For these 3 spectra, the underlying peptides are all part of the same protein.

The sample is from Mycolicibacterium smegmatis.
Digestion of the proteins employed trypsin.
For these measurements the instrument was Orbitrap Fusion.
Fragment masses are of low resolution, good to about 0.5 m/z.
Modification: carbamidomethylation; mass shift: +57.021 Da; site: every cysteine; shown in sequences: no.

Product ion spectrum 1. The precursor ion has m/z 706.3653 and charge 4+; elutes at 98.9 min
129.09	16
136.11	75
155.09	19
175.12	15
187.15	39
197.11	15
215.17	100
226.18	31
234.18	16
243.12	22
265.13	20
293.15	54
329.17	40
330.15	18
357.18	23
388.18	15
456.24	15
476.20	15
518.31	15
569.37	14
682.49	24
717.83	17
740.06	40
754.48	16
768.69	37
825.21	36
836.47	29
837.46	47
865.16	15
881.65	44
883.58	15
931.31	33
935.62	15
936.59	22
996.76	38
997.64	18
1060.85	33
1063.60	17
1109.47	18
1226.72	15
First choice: EIYEAPGAMVLITAHTELEHVTLER
Assignment confidence: 0.99
Close rivals: none
Fragment matches: 215.17: a2; 136.11: imm. Y; 881.65: y15++; 740.06: y20+++; 996.76: y17++ or y8; 768.69: y13++; 825.21: y14++; 931.31: y16++; 1060.85: y19++; 682.49: y11++ or y18-H2O+++; 243.12: b2; 1109.47: y20++; 717.83: y12++; 754.48: y6; 518.31: y4; 388.18: b3-H2O; 883.58: y7; 175.12: y1; 1226.72: y10

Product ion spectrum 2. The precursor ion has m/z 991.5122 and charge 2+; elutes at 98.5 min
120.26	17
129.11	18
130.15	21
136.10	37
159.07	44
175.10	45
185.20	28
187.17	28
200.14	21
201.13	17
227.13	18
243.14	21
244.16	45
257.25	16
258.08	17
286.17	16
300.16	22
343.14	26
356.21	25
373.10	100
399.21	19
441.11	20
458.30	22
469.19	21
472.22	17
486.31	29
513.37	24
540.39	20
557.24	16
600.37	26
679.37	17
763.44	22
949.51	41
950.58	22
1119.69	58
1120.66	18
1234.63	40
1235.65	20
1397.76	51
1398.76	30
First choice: WGELVYDGLWYSPLKR
Assignment confidence: 0.99
Close rivals: none
Fragment matches: 373.10: b3; 1119.69: y9; 1397.76: y11; 175.10: y1; 244.16: b2; 949.51: y7; 1234.63: y10; 136.10: imm. Y; 1398.76: y11 iso1; 486.31: b4; 600.37: y5; 513.37: y4; 950.58: y7 iso1; 763.44: y6; 458.30: a4; 469.19: b4-NH3; 1235.65: y10 iso1; 399.21: y3-NH3; 1120.66: y9 iso1; 557.24: a5; 286.17: y2-NH3

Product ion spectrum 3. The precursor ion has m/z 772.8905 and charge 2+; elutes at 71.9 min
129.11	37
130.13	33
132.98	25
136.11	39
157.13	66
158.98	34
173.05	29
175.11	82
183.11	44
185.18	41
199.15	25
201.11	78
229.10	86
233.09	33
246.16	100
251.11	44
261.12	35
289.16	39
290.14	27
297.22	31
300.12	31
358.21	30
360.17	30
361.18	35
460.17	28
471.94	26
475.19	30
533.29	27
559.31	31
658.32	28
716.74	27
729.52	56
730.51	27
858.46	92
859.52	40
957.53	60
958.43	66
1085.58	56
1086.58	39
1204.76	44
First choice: ALDCGAVEAVVVDAR
Assignment confidence: 0.99
Close rivals: none
Fragment matches: 246.16: y2; 858.46: y8; 175.11: y1; 157.13: a2; 957.53: y9; 729.52: y7; 1085.58: y11; 185.18: b2; 859.52: y8 iso1; 1086.58: y11 iso1; 361.18: y3; 300.12: b3; 559.31: y5; 658.32: y6; 460.17: b4 or y4; 730.51: y7 iso1

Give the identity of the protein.
Argininosuccinate synthase (argG, A0QYS6).

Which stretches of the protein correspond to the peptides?
ALDCGAVEAVVVDAR (51-65), EIYEAPGAMVLITAHTELEHVTLER (270-294), WGELVYDGLWYSPLKR (307-322).

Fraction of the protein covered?
The covered part amounts to 56 of 399 residues (14%).